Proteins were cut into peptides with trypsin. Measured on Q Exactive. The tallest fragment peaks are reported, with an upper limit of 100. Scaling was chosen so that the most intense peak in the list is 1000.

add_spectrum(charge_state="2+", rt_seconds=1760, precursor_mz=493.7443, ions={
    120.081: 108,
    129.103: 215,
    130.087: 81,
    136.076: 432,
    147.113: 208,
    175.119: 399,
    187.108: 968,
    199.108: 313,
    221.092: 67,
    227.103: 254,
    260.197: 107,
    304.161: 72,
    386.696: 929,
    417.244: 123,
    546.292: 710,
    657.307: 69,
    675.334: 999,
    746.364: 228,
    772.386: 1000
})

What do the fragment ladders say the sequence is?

The precursor is at m/z 493.7443, its charge is 2+, and its neutral mass is 985.474 Da.

Reading from the C-terminal end, the y series starts at water plus a proton (19.018):
y1 175.119: +156.101 = R
y2 304.161: +129.042 = E
y3 417.244: +113.083 = L/I
y4 546.292: +129.048 = E
y5 675.334: +129.042 = E
y6 772.386: +97.052 = P
Whole peptide (MH+) minus the last y ion: 214.10 = a mass that would fit D + V

Sequence with mass gaps: {214.10}PEELER. Mass does not tell L from I, so L stands for either.

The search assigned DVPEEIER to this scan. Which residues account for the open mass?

DV weighs 214.095, for the gap of 214.10.
Calculated mass 985.472 Da; observed 985.474 Da.

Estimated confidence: very strong
Ion assignments: y1 at 175.119, a2 at 187.108, internal PE-CO at 199.108, internal PE at 227.103, y2 at 304.161, y6^2+ at 386.696, y3 at 417.244, y4 at 546.292, y5 at 675.334, y6 at 772.386